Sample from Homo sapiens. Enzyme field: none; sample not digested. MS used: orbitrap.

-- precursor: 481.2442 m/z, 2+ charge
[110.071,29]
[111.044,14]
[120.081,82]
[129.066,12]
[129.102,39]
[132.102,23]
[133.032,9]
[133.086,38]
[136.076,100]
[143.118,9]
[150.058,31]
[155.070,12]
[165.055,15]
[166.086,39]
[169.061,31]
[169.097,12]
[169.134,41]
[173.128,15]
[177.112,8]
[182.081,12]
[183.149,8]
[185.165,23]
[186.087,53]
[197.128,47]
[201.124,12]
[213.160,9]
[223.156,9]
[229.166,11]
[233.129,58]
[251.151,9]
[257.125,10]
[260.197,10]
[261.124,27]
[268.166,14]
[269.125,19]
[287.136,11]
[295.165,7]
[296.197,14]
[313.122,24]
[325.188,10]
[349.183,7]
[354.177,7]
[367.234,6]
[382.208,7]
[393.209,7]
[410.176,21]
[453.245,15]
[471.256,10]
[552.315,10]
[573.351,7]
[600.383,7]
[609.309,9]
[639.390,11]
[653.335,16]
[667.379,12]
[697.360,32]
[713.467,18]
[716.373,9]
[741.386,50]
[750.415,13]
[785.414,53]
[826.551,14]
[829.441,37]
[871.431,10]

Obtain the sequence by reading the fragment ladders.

For the precursor at m/z 481.2442 in charge state 2+, the neutral mass is 960.474 Da.

The y ions, taken from the C-terminus, build up from water plus a proton (19.018):
y1 150.058: +131.040 = M
y2 313.122: +163.064 = Y
y3 410.176: +97.054 = P
Going from the last y ion to the whole peptide (MH+): 551.31 = a gap that this step does not resolve

From a start of one proton (1.007), the b ions read from the N-terminal end:
b2 186.087: +185.080 = a gap (could be A + N, or G + Q, in either order)
b3 257.125: +71.038 = A
b4 354.177: +97.052 = P
b5 453.245: +99.068 = V
b6 552.315: +99.070 = V
MH+ minus water minus the last b ion: 391.16 = a gap that this step does not resolve

Result: [185.080]APVVPYM, incomplete where a mass is shown.

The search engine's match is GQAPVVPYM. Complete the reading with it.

185.080: GQ, 185.080 by calculation
Its calculated mass is 960.474 Da, and the precursor gives 960.474.

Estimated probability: 99%
Annotated peaks: 136.076 [Y immonium], 150.058 [y1], 169.061 [b2-NH3], 186.087 [b2], 257.125 [b3], 268.166 [APV internal], 296.197 [PVV internal], 313.122 [y2], 354.177 [b4], 367.234 [APVV internal], 410.176 [y3], 453.245 [b5], 552.315 [b6]